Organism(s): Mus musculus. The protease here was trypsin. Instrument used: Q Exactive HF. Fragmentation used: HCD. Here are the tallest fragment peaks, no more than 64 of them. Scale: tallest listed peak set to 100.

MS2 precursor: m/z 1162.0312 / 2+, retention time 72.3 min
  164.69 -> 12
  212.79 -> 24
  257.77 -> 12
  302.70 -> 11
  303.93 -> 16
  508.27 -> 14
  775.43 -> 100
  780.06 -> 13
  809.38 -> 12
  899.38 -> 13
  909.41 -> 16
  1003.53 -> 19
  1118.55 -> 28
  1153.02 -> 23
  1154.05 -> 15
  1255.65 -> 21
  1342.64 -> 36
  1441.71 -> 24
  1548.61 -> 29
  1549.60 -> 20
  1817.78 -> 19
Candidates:
  EGATFSC[Carbamidomethyl]EVSHDEVPGLWFR (probable, 90%)
Mods: carbamidomethylation on C7
Molecular formula: C103H147N27O33S
Theoretical neutral mass: 2322.0375 Da
Share of listed intensity explained: 42%
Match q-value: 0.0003
Organism: Mus musculus
Precursor neutral mass: 2322.048 Da
Order not shown by the fragments: E1-F5, S6-E8, S10-H11, E13-V14, P15-L17, W18-R20
Fragment matches:
ion	m/z
y3	508.27
b17-H2O²⁺	899.38
y15²⁺	909.41
y8	1003.53
y9	1118.55
precursor-H2O²⁺	1153.02
y11	1342.64
y12	1441.71
b14	1548.61